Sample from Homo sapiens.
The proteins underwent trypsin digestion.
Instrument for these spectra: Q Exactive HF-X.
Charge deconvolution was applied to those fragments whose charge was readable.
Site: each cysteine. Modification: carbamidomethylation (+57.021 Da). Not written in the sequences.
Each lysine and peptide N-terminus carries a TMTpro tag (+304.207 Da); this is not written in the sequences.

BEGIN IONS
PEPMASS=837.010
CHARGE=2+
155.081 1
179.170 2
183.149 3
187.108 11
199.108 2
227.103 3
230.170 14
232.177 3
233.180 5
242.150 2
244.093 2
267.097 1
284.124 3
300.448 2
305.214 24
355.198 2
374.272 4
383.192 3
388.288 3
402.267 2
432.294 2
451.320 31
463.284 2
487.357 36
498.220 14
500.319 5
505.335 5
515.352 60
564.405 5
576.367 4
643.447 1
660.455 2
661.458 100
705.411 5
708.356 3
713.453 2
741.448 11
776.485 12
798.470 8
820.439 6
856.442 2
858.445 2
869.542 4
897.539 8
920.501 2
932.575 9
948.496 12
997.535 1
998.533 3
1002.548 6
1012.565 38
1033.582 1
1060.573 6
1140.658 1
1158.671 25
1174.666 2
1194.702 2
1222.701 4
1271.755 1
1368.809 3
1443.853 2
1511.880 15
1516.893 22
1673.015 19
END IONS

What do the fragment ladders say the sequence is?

The 2+ precursor at m/z 837.010 corresponds to a neutral mass of 1672.005 Da.

y fragments, read from the C-terminus, starting with one water and one proton (19.018):
y1 451.320: +432.302 = K(+304.21)
y2 564.405: +113.085 = L/I
y3 661.458: +97.053 = P
y4 776.485: +115.027 = D
y 932.575: +156.090 = possibly R, or G + V (order not shown)
y 1158.671: +226.096 = possibly E + P (order not shown)
y 1271.755: +113.084 = L/I
The gap from the last y ion to the whole peptide (MH+) is 401.26, which corresponds to P with the terminal +304.21

b ladder, starting at 1.007 for a proton, read from the N-terminus:
b1 402.267: +401.260 = P with the terminal +304.21
b2 515.352: +113.085 = L/I
b4 741.448: +226.096 = possibly E + P (order not shown)
b5 798.470: +57.022 = G
b6 897.539: +99.069 = V
b7 1012.565: +115.026 = D
b9 1222.701: +210.136 = possibly L/I + P (order not shown)
Difference between MH+ less water and the last b ion: 432.30 = K(+304.21)

From these steps alone: PL[226.096]GVDPLK. Mass does not tell L from I, so L stands for either.

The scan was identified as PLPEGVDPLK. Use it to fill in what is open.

226.096 Da is PE, whose residues add up to 226.095.
Total: 1672.006 Da calculated, 1672.005 Da from the precursor.

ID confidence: very strong, 99%
Identified fragments: 451.32 = y1; 564.41 = y2; 661.46 = y3; 776.49 = y4; 932.58 = y6; 1158.67 = y8; 1271.76 = y9; 402.27 = b1; 515.35 = b2; 741.45 = b4; 798.47 = b5; 897.54 = b6; 1012.57 = b7; 1222.70 = b9; 643.45 = y3-H2O; 1140.66 = y8-H2O; 374.27 = a1; 487.36 = a2; 713.45 = a4; 869.54 = a6; 1194.70 = a9; 1673.02 = precursor; 199.11 = int. PE-CO; 227.10 = int. PE; 284.12 = int. PEG; 383.19 = int. PEGV; 498.22 = int. PEGVD; 305.21 = whole tag